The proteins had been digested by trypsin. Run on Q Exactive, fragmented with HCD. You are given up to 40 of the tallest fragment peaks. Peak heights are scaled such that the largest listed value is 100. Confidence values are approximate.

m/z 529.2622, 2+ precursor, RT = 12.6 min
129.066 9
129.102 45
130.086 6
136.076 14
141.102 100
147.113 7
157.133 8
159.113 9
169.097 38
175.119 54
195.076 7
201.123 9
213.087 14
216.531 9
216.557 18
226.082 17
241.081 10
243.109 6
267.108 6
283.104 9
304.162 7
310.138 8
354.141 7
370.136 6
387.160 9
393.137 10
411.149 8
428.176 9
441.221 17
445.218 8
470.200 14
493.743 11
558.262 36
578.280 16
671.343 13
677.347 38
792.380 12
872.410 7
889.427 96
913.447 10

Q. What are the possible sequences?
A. {"APPDVHHER": "very strong, 99%"}

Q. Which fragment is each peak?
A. 141.102 is a_2 | 169.097 is b_2 | 175.119 is y_1 | 213.087 is internal PD | 267.108 is internal HE | 304.162 is y_2 | 310.138 is internal PPD | 441.221 is y_3 | 445.218 is y_7++ | 493.743 is y_8++ | 578.280 is y_4 | 677.347 is y_5 | 792.380 is y_6 | 889.427 is y_7